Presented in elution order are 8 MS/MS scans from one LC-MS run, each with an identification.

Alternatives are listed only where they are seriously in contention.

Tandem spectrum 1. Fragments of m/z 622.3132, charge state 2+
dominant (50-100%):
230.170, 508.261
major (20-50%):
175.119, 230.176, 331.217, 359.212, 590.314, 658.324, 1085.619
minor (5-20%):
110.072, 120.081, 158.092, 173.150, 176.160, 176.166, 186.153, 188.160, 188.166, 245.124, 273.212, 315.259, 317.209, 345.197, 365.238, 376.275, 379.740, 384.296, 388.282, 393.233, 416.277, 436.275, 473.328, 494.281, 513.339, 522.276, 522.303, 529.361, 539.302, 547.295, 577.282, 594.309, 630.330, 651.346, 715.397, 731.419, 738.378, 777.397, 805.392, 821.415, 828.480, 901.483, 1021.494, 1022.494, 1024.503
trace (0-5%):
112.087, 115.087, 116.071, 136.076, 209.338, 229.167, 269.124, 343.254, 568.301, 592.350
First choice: [+229.1629]-EM[+15.9949]SEFLSR - 0.99
Calculated monoisotopic mass: 1242.6117 Da; Explained intensity: 38%; Bond coverage: 5 of 7; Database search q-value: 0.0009; Taxon: Homo sapiens
Fragment matches: 230.170 = intact tag | 590.314 = precursor-64^2 | 359.212 = b1 | 175.119 = y1 | 331.217 = a1 | 658.324 = b4-64 | 805.392 = b5-64 | 120.081 = imm. F | 522.303 = y4 | 821.415 = y7-64 | 158.092 = y1-17 | 245.124 = y2-17 | 738.378 = y6 | 651.346 = y5 | 112.087 = imm. R-17

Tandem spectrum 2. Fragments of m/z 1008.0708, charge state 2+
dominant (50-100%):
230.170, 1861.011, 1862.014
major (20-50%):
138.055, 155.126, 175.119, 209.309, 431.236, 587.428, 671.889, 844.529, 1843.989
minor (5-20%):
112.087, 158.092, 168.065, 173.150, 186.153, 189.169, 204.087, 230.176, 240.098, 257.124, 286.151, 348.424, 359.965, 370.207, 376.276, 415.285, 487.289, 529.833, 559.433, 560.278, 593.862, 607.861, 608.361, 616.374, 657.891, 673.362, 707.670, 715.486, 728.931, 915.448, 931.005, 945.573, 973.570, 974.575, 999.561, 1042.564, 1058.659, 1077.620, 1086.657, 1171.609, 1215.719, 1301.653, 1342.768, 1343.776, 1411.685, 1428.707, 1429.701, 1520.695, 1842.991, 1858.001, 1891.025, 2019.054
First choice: [+229.1629]-K[+229.1629]QEELQQLEQQR - 0.99
Calculated monoisotopic mass: 2014.1213 Da; Explained intensity: 45%; Bond coverage: 10 of 11; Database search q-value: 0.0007; Taxon: Homo sapiens
Fragment matches: 230.170 = intact tag | 175.119 = y1 | 671.889 = b7^2 | 587.428 = b1 | 431.236 = y3 | 844.529 = b3 | 1086.657 = b5 | 1042.564 = y8 | 715.486 = b2 | 974.575 = b4 isotope | 559.433 = a1 | 1171.609 = y9 | 1343.776 = b7 isotope | 286.151 = y2-17 | 973.570 = b4 | 945.573 = a4 | 1411.685 = y11-17 | 560.278 = y4 | 158.092 = y1-17 | 673.362 = y5 | 1342.768 = b7 | 1429.701 = y11 isotope | 999.561 = precursor-17^2 | 112.087 = imm. R-17 | 1428.707 = y11 | 607.861 = b6^2 | 1058.659 = a5 | 370.207 = LQQ internal

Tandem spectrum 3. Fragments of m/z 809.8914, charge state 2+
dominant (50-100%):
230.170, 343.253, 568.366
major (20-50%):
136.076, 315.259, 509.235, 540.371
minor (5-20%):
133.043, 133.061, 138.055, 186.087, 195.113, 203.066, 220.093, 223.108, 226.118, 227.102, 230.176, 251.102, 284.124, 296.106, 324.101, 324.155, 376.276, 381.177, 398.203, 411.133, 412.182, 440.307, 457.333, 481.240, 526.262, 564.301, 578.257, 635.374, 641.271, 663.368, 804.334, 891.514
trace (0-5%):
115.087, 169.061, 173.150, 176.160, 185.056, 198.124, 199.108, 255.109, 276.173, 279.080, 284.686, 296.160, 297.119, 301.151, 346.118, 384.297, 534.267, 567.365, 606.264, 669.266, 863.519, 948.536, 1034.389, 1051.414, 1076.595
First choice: [+229.1629]-LPQPPEGQC[+57.0215]YSN - 0.99
Calculated monoisotopic mass: 1617.7660 Da; Explained intensity: 76%; Bond coverage: 8 of 11; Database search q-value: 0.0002; Taxon: Homo sapiens
Fragment matches: 568.366 = b3 | 343.253 = b1 | 230.170 = intact tag | 136.076 = imm. Y | 540.371 = a3 | 315.259 = a1 | 509.235 = PPEGQ internal | 296.106 = C[+57.0215]Y-28 internal | 324.155 = PPE internal | 133.061 = y1 | 220.093 = y2 | 440.307 = b2 | 203.066 = y2-17 | 133.043 = imm. C(cam) | 412.182 = PEGQ internal | 381.177 = PPEG internal | 227.102 = PE internal | 195.113 = PP internal | 891.514 = b6 | 284.124 = PEG internal | 186.087 = GQ internal | 223.108 = YS-28 internal | 411.133 = C[+57.0215]YS internal | 226.118 = PQ internal | 251.102 = YS internal | 324.101 = C[+57.0215]Y internal | 948.536 = b7 | 1076.595 = b8 | 1051.414 = y9 | 346.118 = GQC[+57.0215] internal | 669.266 = PPEGQC[+57.0215] internal | 1034.389 = y9-17 | 199.108 = PE-28 internal | 863.519 = a6 | 198.124 = PQ-28 internal

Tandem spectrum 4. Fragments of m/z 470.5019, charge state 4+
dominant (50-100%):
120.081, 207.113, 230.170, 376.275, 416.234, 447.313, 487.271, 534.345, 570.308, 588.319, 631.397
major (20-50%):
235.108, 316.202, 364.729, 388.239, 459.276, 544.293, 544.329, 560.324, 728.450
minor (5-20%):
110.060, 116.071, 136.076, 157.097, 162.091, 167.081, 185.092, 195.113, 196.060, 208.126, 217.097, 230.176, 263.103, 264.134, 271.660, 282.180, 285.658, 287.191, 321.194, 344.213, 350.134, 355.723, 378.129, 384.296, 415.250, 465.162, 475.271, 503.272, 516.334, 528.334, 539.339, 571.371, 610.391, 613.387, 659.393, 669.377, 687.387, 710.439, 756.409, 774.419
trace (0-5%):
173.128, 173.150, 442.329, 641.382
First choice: [+229.1629]-GEATVSFDDPPSAK[+229.1629] - 0.99
Calculated monoisotopic mass: 1877.9777 Da; Explained intensity: 83%; Bond coverage: 11 of 13; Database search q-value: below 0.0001
Fragment matches: 588.319 = b4 | 416.234 = b2 | 631.397 = y4 | 487.271 = b3 | 120.081 = imm. F | 207.113 = SF-28 internal | 534.345 = y3 | 570.308 = b4-18 | 376.275 = y1 | 447.313 = y2 | 230.170 = intact tag | 364.729 = y5^2 | 560.324 = a4 | 459.276 = a3 | 728.450 = y5 | 316.202 = y4^2 | 388.239 = a2 | 235.108 = SF internal | 613.387 = y4-18 | 687.387 = b5 | 185.092 = PS internal | 516.334 = y3-18 | 287.191 = b1 | 355.723 = y5-18^2 | 756.409 = b6-18 | 263.103 = FD internal | 350.134 = SFD internal | 659.393 = a5 | 195.113 = PP internal | 378.129 = FDD internal | 157.097 = PS-28 internal | 465.162 = SFDD internal | 669.377 = b5-18 | 167.081 = PS-18 internal | 774.419 = b6 | 217.097 = SF-18 internal | 710.439 = y5-18

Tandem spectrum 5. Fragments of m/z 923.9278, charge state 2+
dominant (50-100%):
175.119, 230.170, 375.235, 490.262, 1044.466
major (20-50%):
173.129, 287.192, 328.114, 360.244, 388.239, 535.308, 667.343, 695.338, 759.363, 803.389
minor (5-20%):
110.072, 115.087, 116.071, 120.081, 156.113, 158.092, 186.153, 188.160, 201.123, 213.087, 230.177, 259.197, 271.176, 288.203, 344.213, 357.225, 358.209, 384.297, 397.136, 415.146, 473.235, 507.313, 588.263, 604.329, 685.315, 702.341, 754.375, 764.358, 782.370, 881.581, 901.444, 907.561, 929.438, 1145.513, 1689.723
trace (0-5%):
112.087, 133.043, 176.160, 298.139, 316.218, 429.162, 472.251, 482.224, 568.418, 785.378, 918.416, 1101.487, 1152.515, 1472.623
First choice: [+229.1629]-GTFC[+57.0215]SFDTPDDSIR - 0.99
Calculated monoisotopic mass: 1845.8406 Da; Explained intensity: 83%; Bond coverage: 12 of 13; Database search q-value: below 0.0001; Taxon: Homo sapiens
Fragment matches: 375.235 = y3 | 175.119 = y1 | 490.262 = y4 | 230.170 = intact tag | 1044.466 = b7 | 803.389 = y7 | 388.239 = b2 | 360.244 = a2 | 535.308 = b3 | 287.192 = b1 | 695.338 = b4 | 173.129 = SI-28 internal | 667.343 = a4 | 328.114 = PDD internal | 507.313 = a3 | 782.370 = b5 | 702.341 = y6 | 158.092 = y1-17 | 120.081 = imm. F | 754.375 = a5 | 415.146 = PDDS internal | 901.444 = a6 | 213.087 = PD internal | 259.197 = a1 | 1145.513 = b8 | 288.203 = y2 | 929.438 = b6 | 201.123 = SI internal | 271.176 = y2-17 | 588.263 = y5-17 | 357.225 = y3-18 | 764.358 = b5-18 | 685.315 = y6-17 | 473.235 = y4-17 | 358.209 = y3-17 | 1152.515 = y10 | 1472.623 = b11 | 112.087 = imm. R-17 | 472.251 = y4-18 | 133.043 = imm. C(cam) | 785.378 = y7-18 | 918.416 = y8 | 429.162 = DTPD internal

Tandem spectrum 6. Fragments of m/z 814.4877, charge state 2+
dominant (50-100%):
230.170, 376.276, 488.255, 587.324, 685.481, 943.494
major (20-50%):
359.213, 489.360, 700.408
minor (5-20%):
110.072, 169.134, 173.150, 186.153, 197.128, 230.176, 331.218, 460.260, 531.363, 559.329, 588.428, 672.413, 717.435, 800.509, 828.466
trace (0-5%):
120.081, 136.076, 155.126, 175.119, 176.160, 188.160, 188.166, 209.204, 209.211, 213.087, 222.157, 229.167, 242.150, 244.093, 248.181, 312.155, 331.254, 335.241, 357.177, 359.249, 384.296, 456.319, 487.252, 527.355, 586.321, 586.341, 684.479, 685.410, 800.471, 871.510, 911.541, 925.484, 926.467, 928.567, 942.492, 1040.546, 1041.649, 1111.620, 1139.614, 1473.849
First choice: [+229.1629]-EEVLQDPVLK[+229.1629] - 0.99
Calculated monoisotopic mass: 1626.9598 Da; Explained intensity: 86%; Bond coverage: 9 of 9; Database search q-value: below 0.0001; Taxon: Homo sapiens
Fragment matches: 685.481 = y4 | 488.255 = b2 | 230.170 = intact tag | 943.494 = b6 | 587.324 = b3 | 376.276 = y1 | 489.360 = y2 | 359.213 = b1 | 700.408 = b4 | 559.329 = a3 | 460.260 = a2 | 331.218 = a1 | 828.466 = b5 | 800.509 = y5 | 197.128 = PV internal | 672.413 = a4 | 588.428 = y3 | 169.134 = PV-28 internal | 244.093 = QD internal | 1139.614 = b8 | 1041.649 = y7 | 925.484 = b6-18 | 926.467 = b6-17 | 357.177 = LQD internal | 928.567 = y6 | 911.541 = y6-17 | 800.471 = a5 | 213.087 = DP internal | 1040.546 = b7 | 242.150 = LQ internal | 359.249 = y1-17 | 1111.620 = a8 | 312.155 = DPV internal

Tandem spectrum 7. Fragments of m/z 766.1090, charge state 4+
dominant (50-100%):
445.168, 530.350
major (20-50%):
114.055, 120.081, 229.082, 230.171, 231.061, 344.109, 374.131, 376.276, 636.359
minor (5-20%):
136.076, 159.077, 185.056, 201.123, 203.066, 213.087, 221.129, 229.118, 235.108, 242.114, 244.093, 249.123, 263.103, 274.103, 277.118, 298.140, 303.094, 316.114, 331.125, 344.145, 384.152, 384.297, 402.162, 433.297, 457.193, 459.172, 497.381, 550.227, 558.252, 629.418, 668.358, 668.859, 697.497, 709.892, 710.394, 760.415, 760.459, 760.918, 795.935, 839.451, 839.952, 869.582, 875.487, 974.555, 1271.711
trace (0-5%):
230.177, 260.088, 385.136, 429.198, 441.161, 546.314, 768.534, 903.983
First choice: [+42.0106]-ADDLDFETGDAGASATFPM[+15.9949]QC[+57.0215]SALRK[+229.1629] - 0.90
Calculated monoisotopic mass: 3060.4008 Da; Explained intensity: 31%; Bond coverage: 7 of 25; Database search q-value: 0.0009
Fragment matches: 636.359 = y9-64^2 | 120.081 = imm. F | 344.109 = b3 | 376.276 = y1 | 230.171 = intact tag | 229.082 = b2 | 114.055 = b1 | 1271.711 = y9-64 | 668.859 = y9^2 isotope | 668.358 = y9^2 | 457.193 = b4 | 316.114 = a3 | 546.314 = y7^2 | 429.198 = a4

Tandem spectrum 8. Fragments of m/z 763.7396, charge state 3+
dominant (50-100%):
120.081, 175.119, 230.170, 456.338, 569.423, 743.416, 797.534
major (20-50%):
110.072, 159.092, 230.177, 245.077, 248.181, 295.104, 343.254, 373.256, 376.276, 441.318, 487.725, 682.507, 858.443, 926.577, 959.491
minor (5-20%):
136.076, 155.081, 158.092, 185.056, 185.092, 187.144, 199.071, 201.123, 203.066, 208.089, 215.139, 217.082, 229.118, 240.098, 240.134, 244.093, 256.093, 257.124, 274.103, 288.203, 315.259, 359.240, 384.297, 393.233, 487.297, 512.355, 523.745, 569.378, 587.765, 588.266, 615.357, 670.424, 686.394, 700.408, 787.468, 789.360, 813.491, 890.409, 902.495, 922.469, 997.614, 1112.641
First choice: [+229.1629]-IIILDEADSMTDGAQQALR - 0.99
Calculated monoisotopic mass: 2288.1885 Da; Explained intensity: 62%; Bond coverage: 17 of 18; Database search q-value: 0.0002; Taxon: Homo sapiens
Fragment matches: 797.534 = b5 | 569.423 = b3 | 230.170 = intact tag | 456.338 = b2 | 175.119 = y1 | 743.416 = y7 | 343.254 = b1 | 682.507 = b4 | 926.577 = b6 | 959.491 = y9 | 245.077 = DE internal | 858.443 = y8 | 288.203 = y2 | 217.082 = TD internal | 229.118 = LD internal | 615.357 = y5 | 158.092 = y1-17 | 1112.641 = b8 | 487.297 = y4 | 359.240 = y3 | 201.123 = LD-28 internal | 686.394 = y6 | 185.056 = DS-18 internal | 257.124 = QQ internal | 315.259 = a1 | 199.071 = TD-18 internal | 203.066 = DS internal | 244.093 = DGA internal | 997.614 = b7 | 256.093 = ADS-18 internal | 274.103 = ADS internal

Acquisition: Sample: Homo sapiens. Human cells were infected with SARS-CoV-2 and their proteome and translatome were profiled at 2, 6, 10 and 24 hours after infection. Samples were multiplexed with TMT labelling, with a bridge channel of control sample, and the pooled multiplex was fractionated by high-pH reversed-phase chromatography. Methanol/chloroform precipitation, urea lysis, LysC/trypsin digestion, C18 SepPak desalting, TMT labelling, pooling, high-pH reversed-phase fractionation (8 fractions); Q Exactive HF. Experimental condition: run type: fraction series; material: cells; fraction: 3. Enzyme used for proteolysis: trypsin. Fragmentation by HCD; spectra measured on Q Exactive HF.